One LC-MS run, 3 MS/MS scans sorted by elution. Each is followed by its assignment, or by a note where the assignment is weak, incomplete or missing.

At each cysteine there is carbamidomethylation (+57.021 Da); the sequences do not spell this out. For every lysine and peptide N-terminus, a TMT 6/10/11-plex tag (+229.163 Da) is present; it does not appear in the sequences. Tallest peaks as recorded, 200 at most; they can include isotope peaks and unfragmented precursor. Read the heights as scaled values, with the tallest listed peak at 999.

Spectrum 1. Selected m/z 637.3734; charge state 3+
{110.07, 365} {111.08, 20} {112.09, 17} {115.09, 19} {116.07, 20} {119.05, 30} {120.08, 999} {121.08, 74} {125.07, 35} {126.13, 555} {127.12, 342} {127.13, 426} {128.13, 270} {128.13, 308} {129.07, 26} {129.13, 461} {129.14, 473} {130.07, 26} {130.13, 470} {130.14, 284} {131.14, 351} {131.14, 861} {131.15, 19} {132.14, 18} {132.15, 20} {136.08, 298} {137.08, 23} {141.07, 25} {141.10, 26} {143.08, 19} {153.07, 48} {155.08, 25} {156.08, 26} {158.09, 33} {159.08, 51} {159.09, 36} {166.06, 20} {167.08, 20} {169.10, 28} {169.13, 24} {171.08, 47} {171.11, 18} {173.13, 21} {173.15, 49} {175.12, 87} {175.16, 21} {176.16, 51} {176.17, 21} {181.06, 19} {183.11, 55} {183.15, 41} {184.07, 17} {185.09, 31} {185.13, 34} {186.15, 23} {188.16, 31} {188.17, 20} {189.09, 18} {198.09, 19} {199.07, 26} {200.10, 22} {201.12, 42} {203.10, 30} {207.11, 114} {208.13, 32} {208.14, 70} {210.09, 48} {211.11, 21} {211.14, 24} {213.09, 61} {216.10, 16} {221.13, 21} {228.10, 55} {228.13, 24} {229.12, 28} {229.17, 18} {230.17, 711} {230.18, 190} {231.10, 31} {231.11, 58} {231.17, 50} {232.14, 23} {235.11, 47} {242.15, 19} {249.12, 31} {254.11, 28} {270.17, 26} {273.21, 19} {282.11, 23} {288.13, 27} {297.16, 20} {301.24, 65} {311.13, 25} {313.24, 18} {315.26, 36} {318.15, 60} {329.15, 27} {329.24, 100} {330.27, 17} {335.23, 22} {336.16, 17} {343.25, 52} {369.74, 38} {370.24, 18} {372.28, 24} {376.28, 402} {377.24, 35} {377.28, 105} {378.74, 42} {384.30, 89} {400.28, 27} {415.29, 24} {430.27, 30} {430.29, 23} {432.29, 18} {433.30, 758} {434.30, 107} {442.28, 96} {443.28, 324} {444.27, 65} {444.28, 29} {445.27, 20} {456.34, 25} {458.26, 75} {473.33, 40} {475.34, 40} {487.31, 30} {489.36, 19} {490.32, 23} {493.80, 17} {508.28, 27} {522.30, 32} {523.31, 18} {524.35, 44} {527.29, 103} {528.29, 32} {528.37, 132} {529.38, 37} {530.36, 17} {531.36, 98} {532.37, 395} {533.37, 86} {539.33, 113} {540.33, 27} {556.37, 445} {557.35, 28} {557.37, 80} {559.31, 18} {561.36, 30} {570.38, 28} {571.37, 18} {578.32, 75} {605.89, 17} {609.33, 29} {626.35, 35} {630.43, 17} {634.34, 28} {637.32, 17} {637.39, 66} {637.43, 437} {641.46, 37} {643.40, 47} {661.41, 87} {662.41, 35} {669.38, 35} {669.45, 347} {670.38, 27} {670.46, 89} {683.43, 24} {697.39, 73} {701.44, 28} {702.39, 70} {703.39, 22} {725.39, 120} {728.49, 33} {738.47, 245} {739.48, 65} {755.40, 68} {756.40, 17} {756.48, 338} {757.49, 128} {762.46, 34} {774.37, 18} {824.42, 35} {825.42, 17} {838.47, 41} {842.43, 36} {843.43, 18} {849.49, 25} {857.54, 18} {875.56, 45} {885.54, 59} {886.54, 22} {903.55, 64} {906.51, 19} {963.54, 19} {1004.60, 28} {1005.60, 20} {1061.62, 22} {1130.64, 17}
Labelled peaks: imm. F 120.08; imm. F M+1 121.08; reporter ion 126.13; reporter ion 127.12; reporter ion 127.13; reporter ion 128.13; reporter ion 128.13; reporter ion 129.13; reporter ion 129.14; reporter ion 130.13; reporter ion 130.14; reporter ion 131.14; reporter ion 131.14; reporter ion 131.15; reporter ion M+1 132.14; reporter ion M+1 132.15; int. TG-H2O 141.07; int. TG 159.08; int. ST-H2O 171.08; int. LS-CO 173.13; int. LS-H2O 183.11; int. ST 189.09; int. LS 201.12; int. TQ[+0.9840]-CO 203.10; int. SF-CO 207.11; int. TQ[+0.9840]-H2O 213.09; int. FT-CO 221.13; int. NL 228.13; int. Q[+0.9840]V 229.12; tag ion 230.17; int. TQ[+0.9840] 231.10; int. FT-H2O 231.11; int. SF 235.11; int. FT 249.12; a1 301.24; int. SFT-H2O 318.15; b1 329.24; int. SFT 336.16; y1 376.28; y1 M+1 377.28; a2 415.29; y2 433.30; y2 M+1 434.30; b2 443.28; b2 M+1 444.28; a3 528.37; a3 M+1 529.38; y3 532.37; y3 M+1 533.37; b3 556.37; b3 M+1 557.37; a4 641.46; y4-H2O 643.40; y4 661.41; y4 M+1 662.41; b4 669.45; b4 M+1 670.46; a5 728.49; b5-H2O 738.47; b5-H2O M+1 739.48; b5 756.48; b5 M+1 757.49; y5 762.46; y6 849.49; a6 875.56; b6-H2O 885.54; b6-H2O M+1 886.54; b6 903.55; y7 906.51; b7 1004.60; b7 M+1 1005.60; b8 1061.62; b9-H2O 1130.64
Assignment: VNLLSFTGSTQ[+0.9840]VGK, very strong
Molecular formula: C80[13C]8H146N18[15N]2O26; Precursor error: +3.0 ppm; Explained intensity: 69%; Backbone bonds with an ion: 13 of 13; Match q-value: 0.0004; Protein match: Alpha-aminoadipic semialdehyde dehydrogenase (ALDH7A1, P49419); Protein's organism: Homo sapiens

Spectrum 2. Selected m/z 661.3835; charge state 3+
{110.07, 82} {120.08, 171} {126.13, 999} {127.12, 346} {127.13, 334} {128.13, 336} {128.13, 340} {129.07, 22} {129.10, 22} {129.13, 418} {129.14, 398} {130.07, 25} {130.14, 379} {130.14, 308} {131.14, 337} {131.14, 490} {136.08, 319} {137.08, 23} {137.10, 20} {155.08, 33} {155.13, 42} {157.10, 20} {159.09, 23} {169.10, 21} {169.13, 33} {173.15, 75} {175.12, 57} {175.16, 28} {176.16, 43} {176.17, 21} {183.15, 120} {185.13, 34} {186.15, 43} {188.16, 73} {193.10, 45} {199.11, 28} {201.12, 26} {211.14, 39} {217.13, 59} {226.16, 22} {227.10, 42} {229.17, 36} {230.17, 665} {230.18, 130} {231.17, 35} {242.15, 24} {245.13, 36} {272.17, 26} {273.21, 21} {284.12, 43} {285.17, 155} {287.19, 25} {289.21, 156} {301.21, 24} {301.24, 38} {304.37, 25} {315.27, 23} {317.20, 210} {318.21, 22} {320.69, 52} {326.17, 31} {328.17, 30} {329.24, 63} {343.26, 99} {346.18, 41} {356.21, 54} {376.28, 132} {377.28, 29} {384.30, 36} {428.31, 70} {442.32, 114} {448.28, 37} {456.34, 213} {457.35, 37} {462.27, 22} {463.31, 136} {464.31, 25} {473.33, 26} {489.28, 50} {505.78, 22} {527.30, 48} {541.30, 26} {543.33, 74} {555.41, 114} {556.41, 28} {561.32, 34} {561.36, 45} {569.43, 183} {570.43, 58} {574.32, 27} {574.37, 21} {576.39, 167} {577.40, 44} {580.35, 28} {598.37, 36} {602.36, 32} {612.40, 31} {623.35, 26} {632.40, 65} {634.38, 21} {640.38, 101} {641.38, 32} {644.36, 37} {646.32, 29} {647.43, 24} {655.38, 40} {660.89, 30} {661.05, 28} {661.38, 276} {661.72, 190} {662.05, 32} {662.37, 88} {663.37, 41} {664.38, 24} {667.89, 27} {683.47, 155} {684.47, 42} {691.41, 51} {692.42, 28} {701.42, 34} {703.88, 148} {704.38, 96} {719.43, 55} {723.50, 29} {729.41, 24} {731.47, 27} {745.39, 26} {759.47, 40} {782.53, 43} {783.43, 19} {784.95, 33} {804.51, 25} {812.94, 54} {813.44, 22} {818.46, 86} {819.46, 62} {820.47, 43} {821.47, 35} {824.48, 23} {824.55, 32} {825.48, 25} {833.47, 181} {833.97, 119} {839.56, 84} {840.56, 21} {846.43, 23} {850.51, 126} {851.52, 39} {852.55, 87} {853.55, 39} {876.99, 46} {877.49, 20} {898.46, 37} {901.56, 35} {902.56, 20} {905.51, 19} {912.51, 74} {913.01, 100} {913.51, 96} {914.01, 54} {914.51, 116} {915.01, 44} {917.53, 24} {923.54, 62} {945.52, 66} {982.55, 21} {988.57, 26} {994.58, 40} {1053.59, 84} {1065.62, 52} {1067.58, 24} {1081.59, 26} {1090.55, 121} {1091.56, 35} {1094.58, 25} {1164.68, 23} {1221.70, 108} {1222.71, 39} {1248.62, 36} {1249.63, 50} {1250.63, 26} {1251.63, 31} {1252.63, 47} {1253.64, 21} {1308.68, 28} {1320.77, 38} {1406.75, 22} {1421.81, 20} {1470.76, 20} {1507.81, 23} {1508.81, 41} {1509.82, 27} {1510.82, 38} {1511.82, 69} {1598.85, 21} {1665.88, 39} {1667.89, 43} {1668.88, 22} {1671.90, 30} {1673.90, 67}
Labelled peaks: imm. F 120.08; reporter ion 126.13; reporter ion 127.12; reporter ion 127.13; reporter ion 128.13; reporter ion 128.13; reporter ion 129.13; reporter ion 129.14; reporter ion 130.14; reporter ion 130.14; reporter ion 131.14; reporter ion 131.14; tag ion 230.17; tag ion M+1 231.17; int. VAA 242.15; a1 289.21; b1 317.20; b1 M+1 318.21; int. PFT-H2O 328.17; int. PFT 346.18; y1 376.28; y1 M+1 377.28; y6²⁺ 462.27; y2 463.31; y2 M+1 464.31; y7-NH3²⁺ 489.28; b3 561.32; y3 576.39; y3 M+1 577.40; b4-H2O 644.36; p-H2O³⁺ 655.38; p³⁺ 661.38; p³⁺ M+1 661.72; p³⁺ M+2 662.05; y13²⁺ 784.95; b6 818.46; b6 M+1 819.46; b6 M+2 820.47; b6 M+3 821.47; y14²⁺ 833.47; y14²⁺ M+1 833.97; b7 917.53; y6 923.54; b8 988.57; y7 994.58; y8 1065.62; y9 1164.68; y10 1221.70; y10 M+1 1222.71; y11 1320.77; b12 1406.75; y12 1421.81
Assignment: SPFTVGVAAPLDLSK + a sodium ion in place of a proton (+21.982 Da) (site open), strong
Protein match: Filamin-B (FLNB, O75369); Protein's organism: Homo sapiens

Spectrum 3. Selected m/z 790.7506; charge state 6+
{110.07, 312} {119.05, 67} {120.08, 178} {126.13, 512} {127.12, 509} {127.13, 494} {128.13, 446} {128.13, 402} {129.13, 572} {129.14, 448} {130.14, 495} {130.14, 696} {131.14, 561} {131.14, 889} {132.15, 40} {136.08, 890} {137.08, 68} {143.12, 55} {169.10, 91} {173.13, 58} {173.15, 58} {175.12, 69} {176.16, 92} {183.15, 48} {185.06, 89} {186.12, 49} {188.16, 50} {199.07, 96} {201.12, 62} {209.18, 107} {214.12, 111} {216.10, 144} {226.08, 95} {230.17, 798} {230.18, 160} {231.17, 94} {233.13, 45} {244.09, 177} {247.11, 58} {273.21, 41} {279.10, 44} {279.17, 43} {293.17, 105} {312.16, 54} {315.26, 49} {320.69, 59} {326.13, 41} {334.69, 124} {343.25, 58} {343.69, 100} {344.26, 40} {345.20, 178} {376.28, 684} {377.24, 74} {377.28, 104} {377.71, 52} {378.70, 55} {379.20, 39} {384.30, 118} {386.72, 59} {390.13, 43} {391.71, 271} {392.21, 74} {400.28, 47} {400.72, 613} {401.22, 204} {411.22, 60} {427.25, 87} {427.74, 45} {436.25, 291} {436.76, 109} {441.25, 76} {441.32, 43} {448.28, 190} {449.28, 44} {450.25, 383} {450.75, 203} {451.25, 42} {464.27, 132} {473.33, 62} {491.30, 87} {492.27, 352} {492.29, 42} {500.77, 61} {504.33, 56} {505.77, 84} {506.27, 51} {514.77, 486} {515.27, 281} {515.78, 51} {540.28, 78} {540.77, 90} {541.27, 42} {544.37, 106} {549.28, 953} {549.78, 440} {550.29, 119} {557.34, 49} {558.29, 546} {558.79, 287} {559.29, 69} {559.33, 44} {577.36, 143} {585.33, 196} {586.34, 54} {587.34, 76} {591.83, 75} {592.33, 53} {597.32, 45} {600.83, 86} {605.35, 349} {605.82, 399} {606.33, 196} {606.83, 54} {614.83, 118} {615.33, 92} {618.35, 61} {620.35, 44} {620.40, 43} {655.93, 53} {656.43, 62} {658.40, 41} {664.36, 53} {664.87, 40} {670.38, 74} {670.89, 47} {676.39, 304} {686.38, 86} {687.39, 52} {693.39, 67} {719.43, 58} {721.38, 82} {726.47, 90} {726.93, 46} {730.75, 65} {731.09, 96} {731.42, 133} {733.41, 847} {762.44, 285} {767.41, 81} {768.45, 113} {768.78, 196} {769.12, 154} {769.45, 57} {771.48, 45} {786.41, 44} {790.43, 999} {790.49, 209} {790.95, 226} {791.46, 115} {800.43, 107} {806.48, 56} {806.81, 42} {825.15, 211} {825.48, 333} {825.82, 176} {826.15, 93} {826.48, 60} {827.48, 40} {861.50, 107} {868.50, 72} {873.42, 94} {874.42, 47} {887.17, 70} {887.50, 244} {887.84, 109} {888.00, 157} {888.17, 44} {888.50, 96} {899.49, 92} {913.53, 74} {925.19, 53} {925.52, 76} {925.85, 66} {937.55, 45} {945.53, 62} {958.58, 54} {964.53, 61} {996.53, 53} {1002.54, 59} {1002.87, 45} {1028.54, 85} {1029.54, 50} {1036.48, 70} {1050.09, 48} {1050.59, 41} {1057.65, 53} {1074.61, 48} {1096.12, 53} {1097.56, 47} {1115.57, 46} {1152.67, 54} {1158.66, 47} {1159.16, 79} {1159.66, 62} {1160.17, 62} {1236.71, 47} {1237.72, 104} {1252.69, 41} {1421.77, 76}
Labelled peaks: imm. H 110.07; imm. F 120.08; reporter ion 126.13; reporter ion 127.12; reporter ion 127.13; reporter ion 128.13; reporter ion 128.13; reporter ion 129.13; reporter ion 129.14; reporter ion 130.14; reporter ion 130.14; reporter ion 131.14; reporter ion 131.14; reporter ion M+1 132.15; imm. Y 136.08; imm. Y M+1 137.08; int. SL-CO 173.13; int. NV-CO 186.12; int. SL 201.12; int. NV 214.12; int. TN 216.10; int. NE-H2O 226.08; tag ion 230.17; tag ion M+1 231.17; int. NE 244.09; int. YD 279.10; b3²⁺ 293.17; b4-H2O²⁺ 334.69; b4²⁺ 343.69; y1 376.28; b1 377.24; y1 M+1 377.28; b5-H2O²⁺ 391.71; b5-H2O²⁺ M+1 392.21; b5²⁺ 400.72; b5²⁺ M+1 401.22; b6-H2O²⁺ 441.25; b2 448.28; b2 M+1 449.28; b6²⁺ 450.25; b6²⁺ M+1 450.75; b6²⁺ M+2 451.25; y2 491.30; b7-H2O²⁺ 505.77; b7-H2O²⁺ M+1 506.27; b7²⁺ 514.77; b7²⁺ M+1 515.27; b7²⁺ M+2 515.78; b8-H2O²⁺ 549.28; b8-H2O²⁺ M+1 549.78; b8-H2O²⁺ M+2 550.29; a3 557.34; b8²⁺ 558.29; b8²⁺ M+1 558.79; b8²⁺ M+2 559.29; b3 585.33; b3 M+1 586.34; b3 M+2 587.34; b9-H2O²⁺ 605.82; b9-H2O²⁺ M+1 606.33; b9-H2O²⁺ M+2 606.83; b9²⁺ 614.83; b9²⁺ M+1 615.33; y3 620.35; b10²⁺ 664.36; b10²⁺ M+1 664.87; y7²⁺ 670.38; y7²⁺ M+1 670.89; b4 686.38; b4 M+1 687.39; b11²⁺ 721.38; y8²⁺ 726.93; y14³⁺ 730.75; y14³⁺ M+1 731.09; y14³⁺ M+2 731.42; y4 767.41; y15³⁺ 768.45; y15³⁺ M+1 768.78; y15³⁺ M+2 769.12; y15³⁺ M+3 769.45; b5 800.43; y17³⁺ 825.15; y17³⁺ M+1 825.48; y17³⁺ M+2 825.82; y17³⁺ M+3 826.15; y19³⁺ 887.17; y11²⁺ 887.50; y11²⁺ M+1 888.00; y11²⁺ M+2 888.50; b6 899.49; y20³⁺ 925.19; y20³⁺ M+1 925.52; y20³⁺ M+2 925.85; b7 1028.54; b7 M+1 1029.54; b8-H2O 1097.56; b8 1115.57
Assignment: FAHTNVESLVNEYDDNGEGIILFRPSHLTNKFEDK as its M+3 isotope, moderate; FAHTNVESLVNEYDDN[+0.9840]GEGIILFRPSHLTNKFEDK as its M+2 isotope, very weak
Protein match: Protein disulfide-isomerase A3 (PDIA3, P30101); Protein's organism: Homo sapiens

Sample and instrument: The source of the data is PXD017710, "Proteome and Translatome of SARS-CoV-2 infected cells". Derived from Homo sapiens. The sample: run type: fraction series; material: cells; fraction: 7. Peptides were produced with trypsin as the protease. The mass spectrometer used was Q Exactive HF, with HCD as the fragmentation method.